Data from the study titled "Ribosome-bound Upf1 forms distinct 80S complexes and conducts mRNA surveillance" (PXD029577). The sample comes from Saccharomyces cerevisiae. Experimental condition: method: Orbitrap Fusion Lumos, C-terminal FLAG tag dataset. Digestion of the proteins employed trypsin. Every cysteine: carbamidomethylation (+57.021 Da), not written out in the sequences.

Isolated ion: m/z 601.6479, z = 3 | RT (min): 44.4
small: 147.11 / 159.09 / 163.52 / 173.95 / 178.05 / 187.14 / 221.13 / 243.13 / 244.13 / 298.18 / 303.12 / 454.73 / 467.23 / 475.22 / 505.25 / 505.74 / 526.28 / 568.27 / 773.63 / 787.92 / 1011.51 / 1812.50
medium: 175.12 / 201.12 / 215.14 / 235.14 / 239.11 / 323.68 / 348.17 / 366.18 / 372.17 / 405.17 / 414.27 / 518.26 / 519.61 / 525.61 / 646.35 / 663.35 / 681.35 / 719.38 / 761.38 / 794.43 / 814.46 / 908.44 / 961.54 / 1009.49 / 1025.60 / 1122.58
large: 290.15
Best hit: DLHTTLLTFDKLDDR 99%
Molecular formula: C79H127N21O27
Calculated mass: 1801.9210 Da
Precursor mass error: +0.5 ppm
Bond coverage: 13 of 14
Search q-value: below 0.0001
Protein match: Exocyst complex component SEC10 (SEC10, Q06245)
Location: 119-133
Organism: Saccharomyces cerevisiae
Peak labels: [(175.12, "y1"), (290.15, "y2"), (405.17, "y3"), (518.26, "y4"), (646.35, "y5"), (323.68, "y5²⁺"), (761.38, "y6"), (908.44, "y7"), (454.73, "y7²⁺"), (1009.49, "y8"), (505.25, "y8²⁺"), (1122.58, "y9"), (719.38, "y12²⁺"), (787.92, "y13²⁺"), (525.61, "y13³⁺"), (366.18, "b3"), (467.23, "b4"), (568.27, "b5"), (681.35, "b6"), (794.43, "b7"), (348.17, "b3-H2O"), (663.35, "b6-H2O"), (201.12, "a2"), (187.14, "internal-TL-CO"), (215.14, "internal-TL"), (239.11, "internal-HT"), (244.13, "internal-DK"), (505.74, "y8²⁺ 13C")]